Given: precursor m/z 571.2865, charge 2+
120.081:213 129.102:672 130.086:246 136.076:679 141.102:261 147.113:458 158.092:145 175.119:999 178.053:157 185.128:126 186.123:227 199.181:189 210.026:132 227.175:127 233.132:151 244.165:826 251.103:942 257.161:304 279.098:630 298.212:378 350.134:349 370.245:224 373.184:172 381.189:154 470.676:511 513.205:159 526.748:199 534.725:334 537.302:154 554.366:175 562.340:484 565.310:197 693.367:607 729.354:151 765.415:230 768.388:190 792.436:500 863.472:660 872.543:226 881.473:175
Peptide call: DYAVQQYVR (99%)
Modifications: none
Molecular formula: C51H76N14O16
Mass error: +1.8 ppm
Protein match: Isobutyryl-CoA dehydrogenase, mitochondrial (ACAD8, Q9UKU7)
Protein's organism: Homo sapiens
Order not fixed by the main ion series: D1-Y2, Q6-V8
Identified fragments:
120.081 213 ?
129.102 672 ?
130.086 246 ?
136.076 679 Y immonium
141.102 261 ?
147.113 458 ?
158.092 145 y1-17
175.119 999 y1
178.053 157 ?
185.128 126 ?
186.123 227 ?
199.181 189 ?
210.026 132 ?
227.175 127 ?
233.132 151 ?
244.165 826 ?
251.103 942 a2
257.161 304 y2-17
279.098 630 b2
298.212 378 ?
350.134 349 b3
370.245 224 ?
373.184 172 ?
381.189 154 ?
470.676 511 ?
513.205 159 ?
526.748 199 ?
534.725 334 ?
537.302 154 ?
554.366 175 ?
562.340 484 ?
565.310 197 y4
693.367 607 y5
729.354 151 ?
765.415 230 ?
768.388 190 ?
792.436 500 y6
863.472 660 y7
872.543 226 ?
881.473 175 ?

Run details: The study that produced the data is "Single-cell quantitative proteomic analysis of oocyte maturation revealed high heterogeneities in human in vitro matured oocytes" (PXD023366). The sample analysed here came from Homo sapiens. Experimental condition: material: oocyte (single cell); time: germinal vesicle stage; treatment: none (immature). The enzyme used for digestion was trypsin. The measurements used Q Exactive HF as the mass spectrometer and HCD for fragmentation.